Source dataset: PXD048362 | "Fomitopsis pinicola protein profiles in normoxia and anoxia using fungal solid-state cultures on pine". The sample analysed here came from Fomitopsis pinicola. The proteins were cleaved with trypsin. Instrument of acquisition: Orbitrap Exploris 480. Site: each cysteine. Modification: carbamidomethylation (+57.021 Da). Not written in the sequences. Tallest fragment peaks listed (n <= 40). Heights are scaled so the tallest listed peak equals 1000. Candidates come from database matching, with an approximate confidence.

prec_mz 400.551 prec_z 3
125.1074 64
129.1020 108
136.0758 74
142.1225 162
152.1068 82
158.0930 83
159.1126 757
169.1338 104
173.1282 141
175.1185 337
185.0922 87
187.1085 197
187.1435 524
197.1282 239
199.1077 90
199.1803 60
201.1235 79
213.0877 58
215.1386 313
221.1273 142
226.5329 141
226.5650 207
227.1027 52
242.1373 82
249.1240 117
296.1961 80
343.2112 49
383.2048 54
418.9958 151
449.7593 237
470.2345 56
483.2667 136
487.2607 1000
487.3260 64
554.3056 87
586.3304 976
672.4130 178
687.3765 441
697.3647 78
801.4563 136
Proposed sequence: SVDPENAALKR (prob. 99%)
Modified residues: none
Chemical formula: C50H86N16O18
Backbone bonds with an ion: 5 of 10
From protein: hydroxyacylglutathione hydrolase (FOMPIDRAFT_1026827, S8FXU4)
Protein positions: 184-194
Measured neutral mass: 1198.631 Da
Residues the ladder does not order: S1-V2, N6-K10
Peak labels: 158.0930 (y1-NH3), 159.1126 (a2), 175.1185 (y1), 187.1085 (b2), 449.7593 (y8^2), 672.4130 (y6), 801.4563 (y7)